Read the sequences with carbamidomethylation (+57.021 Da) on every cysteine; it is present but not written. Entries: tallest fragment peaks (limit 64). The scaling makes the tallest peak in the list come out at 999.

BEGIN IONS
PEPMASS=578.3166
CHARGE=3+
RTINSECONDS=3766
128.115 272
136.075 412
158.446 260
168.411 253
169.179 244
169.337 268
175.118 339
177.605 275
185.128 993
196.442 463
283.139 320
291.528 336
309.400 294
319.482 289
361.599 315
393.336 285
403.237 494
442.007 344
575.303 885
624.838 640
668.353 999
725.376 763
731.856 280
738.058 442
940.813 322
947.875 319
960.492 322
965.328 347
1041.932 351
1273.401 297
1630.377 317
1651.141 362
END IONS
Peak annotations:
imm(Y)	136.075
y1	175.118
b2	185.128
y6²⁺	403.237
y10²⁺	575.303
y11²⁺	624.838
y12²⁺	668.353
y13²⁺	725.376
y8-NH3	960.492
Assignment: LAVNSVTAGDYTRPLR
Confidence: probable, 90%
Other candidates: none
Molecular formula: C75H125N23O24
Calculated monoisotopic mass: 1731.9268 Da
Explained intensity: 45%
Protein match: Translin (TSN, A0A671XMP1)
Protein positions: 154-169
Organism: Sparus aurata
Stretches of unproven order: L1-A2, T7-D10, Y11-L15

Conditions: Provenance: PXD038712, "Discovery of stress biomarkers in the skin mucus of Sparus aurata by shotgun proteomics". Source organism: Sparus aurata. The protease here was trypsin. Mass spectrometer: Q Exactive.